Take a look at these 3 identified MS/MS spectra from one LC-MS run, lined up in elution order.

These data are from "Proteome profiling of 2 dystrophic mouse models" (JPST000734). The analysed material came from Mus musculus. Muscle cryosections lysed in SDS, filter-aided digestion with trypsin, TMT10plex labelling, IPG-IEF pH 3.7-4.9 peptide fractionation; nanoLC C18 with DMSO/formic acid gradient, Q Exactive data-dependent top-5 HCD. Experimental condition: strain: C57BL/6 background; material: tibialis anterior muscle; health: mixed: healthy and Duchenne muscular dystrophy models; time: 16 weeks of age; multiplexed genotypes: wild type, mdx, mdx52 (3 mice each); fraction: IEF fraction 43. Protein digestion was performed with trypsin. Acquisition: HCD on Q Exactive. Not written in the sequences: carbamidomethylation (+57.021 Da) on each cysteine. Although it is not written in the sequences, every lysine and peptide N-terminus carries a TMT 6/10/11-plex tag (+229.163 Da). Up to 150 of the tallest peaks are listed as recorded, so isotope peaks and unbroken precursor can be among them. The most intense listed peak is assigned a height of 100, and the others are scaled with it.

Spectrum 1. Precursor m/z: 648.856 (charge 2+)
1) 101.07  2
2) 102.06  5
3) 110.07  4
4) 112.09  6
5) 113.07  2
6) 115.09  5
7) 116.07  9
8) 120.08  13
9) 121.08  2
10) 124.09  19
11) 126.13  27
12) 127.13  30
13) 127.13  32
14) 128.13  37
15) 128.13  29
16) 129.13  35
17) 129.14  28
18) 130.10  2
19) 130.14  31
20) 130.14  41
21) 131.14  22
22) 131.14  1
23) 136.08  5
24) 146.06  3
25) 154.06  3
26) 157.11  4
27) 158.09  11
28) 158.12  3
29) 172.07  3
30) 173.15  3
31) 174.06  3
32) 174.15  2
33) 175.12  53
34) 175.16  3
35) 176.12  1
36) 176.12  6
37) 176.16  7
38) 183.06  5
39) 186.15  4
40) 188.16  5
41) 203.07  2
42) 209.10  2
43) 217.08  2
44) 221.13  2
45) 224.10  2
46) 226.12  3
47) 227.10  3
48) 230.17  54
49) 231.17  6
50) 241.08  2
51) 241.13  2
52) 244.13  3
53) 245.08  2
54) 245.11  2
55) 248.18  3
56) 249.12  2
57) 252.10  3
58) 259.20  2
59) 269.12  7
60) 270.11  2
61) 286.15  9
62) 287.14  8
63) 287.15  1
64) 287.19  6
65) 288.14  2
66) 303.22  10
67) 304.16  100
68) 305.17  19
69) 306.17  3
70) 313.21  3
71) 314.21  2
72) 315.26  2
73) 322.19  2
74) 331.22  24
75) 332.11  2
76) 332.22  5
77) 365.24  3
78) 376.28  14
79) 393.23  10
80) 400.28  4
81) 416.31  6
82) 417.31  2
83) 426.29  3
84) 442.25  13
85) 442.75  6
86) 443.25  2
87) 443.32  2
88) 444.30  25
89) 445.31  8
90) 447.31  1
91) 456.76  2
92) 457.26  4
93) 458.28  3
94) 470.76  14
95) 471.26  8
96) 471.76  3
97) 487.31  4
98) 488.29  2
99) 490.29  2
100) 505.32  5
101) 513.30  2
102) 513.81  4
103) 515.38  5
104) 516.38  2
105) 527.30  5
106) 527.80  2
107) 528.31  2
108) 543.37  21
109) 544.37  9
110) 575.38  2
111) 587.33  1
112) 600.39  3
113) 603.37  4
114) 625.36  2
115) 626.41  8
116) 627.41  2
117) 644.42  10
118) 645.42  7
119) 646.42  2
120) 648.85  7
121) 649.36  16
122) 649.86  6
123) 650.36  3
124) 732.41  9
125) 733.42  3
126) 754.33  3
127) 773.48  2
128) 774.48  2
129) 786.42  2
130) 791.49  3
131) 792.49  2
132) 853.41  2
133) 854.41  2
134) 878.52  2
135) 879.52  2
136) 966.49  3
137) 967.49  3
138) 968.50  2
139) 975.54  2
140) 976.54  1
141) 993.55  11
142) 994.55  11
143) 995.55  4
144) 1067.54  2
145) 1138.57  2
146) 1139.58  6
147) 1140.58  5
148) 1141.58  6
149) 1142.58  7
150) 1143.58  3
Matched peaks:
304.16: y2
230.17: intact tag
175.12: y1
130.14: tag reporter
128.13: tag reporter
129.13: tag reporter
127.13: tag reporter
130.14: tag reporter
127.13: tag reporter
128.13: tag reporter
129.14: tag reporter
126.13: tag reporter
444.30: b2
331.22: b1
131.14: tag reporter
543.37: b3
305.17: y2 iso1
120.08: imm(F)
994.55: b7 iso1
993.55: b7
158.09: y1-NH3
644.42: b4
303.22: a1
286.15: y2-H2O
544.37: b3 iso1
445.31: b2 iso1
287.14: y2-NH3
626.41: b4-H2O
648.85: prec^2
645.42: b4 iso1
112.09: imm(R-NH3)
416.31: a2
231.17: intact tag iso1
176.12: y1 iso1
102.06: imm(E)
332.22: b1 iso1
515.38: a3
157.11: y1-H2O
995.55: b7 iso2
306.17: y2 iso2
754.33: y6
791.49: b5
967.49: y8 iso1
966.49: y8
426.29: b2-H2O
288.14: y2-NH3 iso1
853.41: y7
203.07: internal-SD
773.48: b5-H2O
792.49: b5 iso1
627.41: b4-H2O iso1
878.52: b6
854.41: y7 iso1
417.31: a2 iso1
879.52: b6 iso1
249.12: internal-TF
245.08: internal-DE
516.38: a3 iso1
221.13: internal-TF-CO
774.48: b5-H2O iso1
332.11: internal-SDE
121.08: imm(F) iso1
314.21: internal-LVT
968.50: y8 iso2
646.42: b4 iso2
975.54: b7-H2O
217.08: internal-DE-CO
287.15: y2-H2O iso1
976.54: b7-H2O iso1
131.14: tag reporter
Candidates:
  TLVTFSDER (0.99)
Calculated mass: 1295.6924 Da
Source protein: Insulin receptor (Insr, P15208)

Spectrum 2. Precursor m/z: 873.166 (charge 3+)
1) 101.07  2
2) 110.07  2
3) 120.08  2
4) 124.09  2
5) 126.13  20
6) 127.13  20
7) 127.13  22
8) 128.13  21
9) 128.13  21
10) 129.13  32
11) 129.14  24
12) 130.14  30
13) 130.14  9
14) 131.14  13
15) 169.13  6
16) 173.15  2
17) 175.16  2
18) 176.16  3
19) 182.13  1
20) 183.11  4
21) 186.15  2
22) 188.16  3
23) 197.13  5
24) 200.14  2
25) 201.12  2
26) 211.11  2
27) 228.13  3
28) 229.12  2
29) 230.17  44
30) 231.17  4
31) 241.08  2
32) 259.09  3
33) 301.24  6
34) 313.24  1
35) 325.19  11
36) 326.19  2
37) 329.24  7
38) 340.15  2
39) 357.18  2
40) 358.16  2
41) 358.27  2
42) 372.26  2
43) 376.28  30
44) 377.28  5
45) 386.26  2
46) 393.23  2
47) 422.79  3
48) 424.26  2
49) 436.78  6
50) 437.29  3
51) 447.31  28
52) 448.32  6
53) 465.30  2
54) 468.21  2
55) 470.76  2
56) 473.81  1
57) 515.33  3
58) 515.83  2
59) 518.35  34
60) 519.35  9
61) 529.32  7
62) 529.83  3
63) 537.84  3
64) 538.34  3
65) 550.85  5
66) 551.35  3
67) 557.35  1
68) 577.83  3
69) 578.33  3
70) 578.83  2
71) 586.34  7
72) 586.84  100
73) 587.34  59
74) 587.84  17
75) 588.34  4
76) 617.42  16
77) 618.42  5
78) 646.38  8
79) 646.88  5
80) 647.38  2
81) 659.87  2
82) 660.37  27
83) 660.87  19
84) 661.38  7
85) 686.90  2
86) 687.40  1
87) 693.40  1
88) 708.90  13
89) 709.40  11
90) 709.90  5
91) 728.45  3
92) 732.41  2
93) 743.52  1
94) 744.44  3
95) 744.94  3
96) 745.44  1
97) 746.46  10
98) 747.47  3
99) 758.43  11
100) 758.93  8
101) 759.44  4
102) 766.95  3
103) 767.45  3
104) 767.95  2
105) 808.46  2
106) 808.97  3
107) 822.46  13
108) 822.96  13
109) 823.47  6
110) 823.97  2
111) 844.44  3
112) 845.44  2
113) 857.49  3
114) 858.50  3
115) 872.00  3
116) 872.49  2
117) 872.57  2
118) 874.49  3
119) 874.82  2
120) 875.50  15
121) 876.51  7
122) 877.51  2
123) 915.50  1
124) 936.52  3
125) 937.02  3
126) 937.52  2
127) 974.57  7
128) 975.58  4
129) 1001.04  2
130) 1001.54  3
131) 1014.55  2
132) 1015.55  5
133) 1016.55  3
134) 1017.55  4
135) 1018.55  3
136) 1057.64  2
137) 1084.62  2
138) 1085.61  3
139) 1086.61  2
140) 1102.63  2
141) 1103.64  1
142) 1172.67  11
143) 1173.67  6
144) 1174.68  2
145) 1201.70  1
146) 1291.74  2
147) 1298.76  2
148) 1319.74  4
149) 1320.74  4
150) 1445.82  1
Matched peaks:
586.84: b7^2
587.34: b7^2 iso1
230.17: intact tag
518.35: y3
129.13: tag reporter
376.28: y1
130.14: tag reporter
447.31: y2
660.37: b8^2
129.14: tag reporter
127.13: tag reporter
128.13: tag reporter
128.13: tag reporter
126.13: tag reporter
127.13: tag reporter
660.87: b8^2 iso1
587.84: b7^2 iso2
617.42: y4
875.50: y6
708.90: b9^2
131.14: tag reporter
822.46: b11^2
822.96: b11^2 iso1
1172.67: b7
709.40: b9^2 iso1
758.43: b10^2
325.19: internal-PVQ
746.46: y5
519.35: y3 iso1
130.14: tag reporter
758.93: b10^2 iso1
661.38: b8^2 iso2
974.57: y7
329.24: b1
876.51: y6 iso1
529.32: b6^2
169.13: internal-PV-CO
448.32: y2 iso1
1173.67: b7 iso1
823.47: b11^2 iso2
436.78: b4^2
301.24: a1
377.28: y1 iso1
197.13: internal-PV
709.90: b9^2 iso2
618.42: y4 iso1
1319.74: b8
588.34: b7^2 iso3
231.17: intact tag iso1
975.58: y7 iso1
759.44: b10^2 iso2
1320.74: b8 iso1
936.52: b13^2
1001.54: b14^2 iso1
857.49: y6-H2O
577.83: b7-H2O^2
747.47: y5 iso1
437.29: b4^2 iso1
529.83: b6^2 iso1
259.09: internal-EE
728.45: y5-H2O
937.02: b13^2 iso1
578.33: b7-H2O^2 iso1
858.50: y6-H2O iso1
1085.61: y8-NH3
228.13: internal-VQ
1102.63: y8
101.07: imm(Q)
340.15: internal-VEE-H2O
358.16: internal-VEE
1084.62: y8-H2O
465.30: b5^2
424.26: internal-PVQV
1174.68: b7 iso2
1001.04: b14^2
229.12: internal-VE
201.12: internal-VE-CO
358.27: a2
241.08: internal-EE-H2O
200.14: internal-VQ-CO
326.19: internal-PVQ iso1
372.26: b3^2
1086.61: y8-NH3 iso1
877.51: y6 iso2
211.11: internal-VE-H2O
937.52: b13^2 iso2
357.18: internal-QVE
386.26: b2
120.08: imm(F)
823.97: b11^2 iso3
1298.76: y10
1057.64: b6
578.83: b7-H2O^2 iso2
1291.74: a8
1445.82: y11
1201.70: y9
743.52: b3
1103.64: y8 iso1
Candidates:
  VGKEGQDFPVQVEEVAAK (0.99)
Calculated mass: 2616.4732 Da
Source protein: Obscurin (Obscn, A2AAJ9)

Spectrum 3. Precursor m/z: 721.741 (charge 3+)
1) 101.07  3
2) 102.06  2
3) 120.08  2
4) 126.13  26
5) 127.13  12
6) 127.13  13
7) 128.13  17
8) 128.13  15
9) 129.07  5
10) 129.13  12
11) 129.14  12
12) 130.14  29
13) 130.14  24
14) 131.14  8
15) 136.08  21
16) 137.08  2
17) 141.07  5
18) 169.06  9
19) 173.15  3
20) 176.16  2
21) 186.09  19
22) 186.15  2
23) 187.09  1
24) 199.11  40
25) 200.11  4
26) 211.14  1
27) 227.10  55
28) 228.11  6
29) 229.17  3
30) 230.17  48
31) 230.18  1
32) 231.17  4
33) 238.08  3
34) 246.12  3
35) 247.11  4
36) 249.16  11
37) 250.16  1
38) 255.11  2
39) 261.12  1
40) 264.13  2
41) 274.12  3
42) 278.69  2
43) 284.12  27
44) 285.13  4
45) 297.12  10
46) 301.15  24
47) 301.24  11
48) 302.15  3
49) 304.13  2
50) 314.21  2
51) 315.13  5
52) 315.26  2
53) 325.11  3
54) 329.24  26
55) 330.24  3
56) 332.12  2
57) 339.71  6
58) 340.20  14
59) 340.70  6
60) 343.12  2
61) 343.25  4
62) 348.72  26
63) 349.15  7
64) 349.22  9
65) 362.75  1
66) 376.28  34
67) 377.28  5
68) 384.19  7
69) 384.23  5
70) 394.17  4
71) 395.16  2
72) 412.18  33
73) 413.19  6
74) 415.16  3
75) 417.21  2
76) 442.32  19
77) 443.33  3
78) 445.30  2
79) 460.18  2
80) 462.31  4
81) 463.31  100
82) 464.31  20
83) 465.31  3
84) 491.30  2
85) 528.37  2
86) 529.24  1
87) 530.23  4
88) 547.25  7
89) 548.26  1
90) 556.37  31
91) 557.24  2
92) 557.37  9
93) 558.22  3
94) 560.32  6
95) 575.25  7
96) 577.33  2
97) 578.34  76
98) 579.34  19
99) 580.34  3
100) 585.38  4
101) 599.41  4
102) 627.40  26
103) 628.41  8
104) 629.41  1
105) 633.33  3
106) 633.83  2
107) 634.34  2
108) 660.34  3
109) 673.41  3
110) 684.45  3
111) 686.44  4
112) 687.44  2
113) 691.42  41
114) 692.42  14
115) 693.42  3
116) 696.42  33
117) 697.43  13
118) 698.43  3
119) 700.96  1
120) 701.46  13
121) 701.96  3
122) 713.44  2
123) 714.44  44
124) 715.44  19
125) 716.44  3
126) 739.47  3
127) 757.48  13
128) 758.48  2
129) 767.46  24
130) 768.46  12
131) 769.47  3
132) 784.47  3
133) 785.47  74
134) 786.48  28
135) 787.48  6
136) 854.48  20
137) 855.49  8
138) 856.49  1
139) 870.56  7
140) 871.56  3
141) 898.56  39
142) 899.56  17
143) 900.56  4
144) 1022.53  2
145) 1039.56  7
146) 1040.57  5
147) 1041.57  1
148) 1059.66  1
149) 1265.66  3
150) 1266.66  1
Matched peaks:
463.31: y2
578.34: y3
785.47: b6
227.10: internal-PE
230.17: intact tag
714.44: b5
691.42: y4
199.11: internal-PE-CO
898.56: b7
376.28: y1
696.42: b5-H2O
412.18: internal-PEGQ
556.37: b3
130.14: tag reporter
786.48: b6 iso1
284.12: internal-PEG
126.13: tag reporter
329.24: b1
627.40: b4
767.46: b6-H2O
130.14: tag reporter
136.08: imm(Y)
854.48: y5
464.31: y2 iso1
715.44: b5 iso1
442.32: b2
579.34: y3 iso1
186.09: internal-NA
128.13: tag reporter
899.56: b7 iso1
128.13: tag reporter
692.42: y4 iso1
127.13: tag reporter
697.43: b5-H2O iso1
757.48: a6
768.46: b6-H2O iso1
127.13: tag reporter
129.13: tag reporter
129.14: tag reporter
301.24: a1
297.12: internal-EGQ-H2O
557.37: b3 iso1
131.14: tag reporter
855.49: y5 iso1
628.41: b4 iso1
870.56: a7
1039.56: y7
575.25: internal-PEGQY
349.15: internal-GQY
228.11: internal-PE iso1
787.48: b6 iso2
413.19: internal-PEGQ iso1
560.32: y3-H2O
377.28: y1 iso1
1040.57: y7 iso1
315.13: internal-EGQ
900.56: b7 iso2
599.41: a4
686.44: a5
231.17: intact tag iso1
200.11: internal-PE-CO iso1
285.13: internal-PEG iso1
330.24: b1 iso1
1265.66: y9
443.33: b2 iso1
693.42: y4 iso2
716.44: b5 iso2
465.31: y2 iso2
633.33: y9^2
101.07: imm(Q)
769.47: b6-H2O iso2
673.41: y4-H2O
698.43: b5-H2O iso2
871.56: a7 iso1
580.34: y3 iso2
758.48: a6 iso1
137.08: imm(Y) iso1
528.37: a3
634.34: y9^2 iso2
445.30: y2-H2O
687.44: a5 iso1
633.83: y9^2 iso1
102.06: imm(E)
1022.53: y7-NH3
1266.66: y9 iso1
1041.57: y7 iso2
187.09: internal-NA iso1
211.14: internal-IP
629.41: b4 iso2
856.49: y5 iso2
Candidates:
  VLNASAIPEGQYIDSK (0.99)
Calculated mass: 2162.1989 Da
Source protein: Myosin-2 (Myh2, G3UW82)